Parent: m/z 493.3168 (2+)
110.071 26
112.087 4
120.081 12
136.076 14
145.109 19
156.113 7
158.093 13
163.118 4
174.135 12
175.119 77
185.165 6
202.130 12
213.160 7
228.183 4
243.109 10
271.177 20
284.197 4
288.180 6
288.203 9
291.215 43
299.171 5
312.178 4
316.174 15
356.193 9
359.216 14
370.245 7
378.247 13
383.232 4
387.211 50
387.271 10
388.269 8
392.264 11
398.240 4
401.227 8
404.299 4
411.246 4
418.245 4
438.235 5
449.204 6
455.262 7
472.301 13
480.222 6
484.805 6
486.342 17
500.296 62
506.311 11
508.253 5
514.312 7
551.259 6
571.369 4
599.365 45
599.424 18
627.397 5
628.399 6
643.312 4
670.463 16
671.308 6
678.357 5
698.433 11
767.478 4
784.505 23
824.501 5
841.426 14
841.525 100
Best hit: [iTRAQ4plex]-GNALVVLR
Estimated probability: 0.99
Close rivals: -
Mods: an iTRAQ 4-plex tag on the N-terminus | Error: -1.2 ppm | Backbone bonds with an ion: 7 of 7 | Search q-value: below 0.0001 | Protein match: Radial spoke head protein 9 homolog (Rsph9, Q9D9V4) | Residues: 233-240 | Measured neutral mass: 984.619 Da | Residues whose order the peaks leave open: none
Matched peaks:
immonium R-NH3	112.087
tag ion	145.109
y1-NH3	158.093
a1	174.135
y1	175.119
internal-LV-CO	185.165
b1	202.130
internal-LV	213.160
y2-NH3	271.177
internal-ALV	284.197
a2	288.180
y2	288.203
internal-NAL	299.171
b2	316.174
a3	359.216
y3-NH3	370.245
b3	387.211
y3	387.271
internal-NALV	398.240
a4	472.301
precursor-NH3^2+	484.805
y4	486.342
b4	500.296
a5	571.369
b5	599.365
y5	599.424
y6	670.463
b6	698.433
y7-NH3	767.478
y7	784.505

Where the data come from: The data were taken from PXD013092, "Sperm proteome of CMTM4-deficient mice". The sample material stems from Mus musculus. Protease used: trypsin. Note that the instrument was Q Exactive.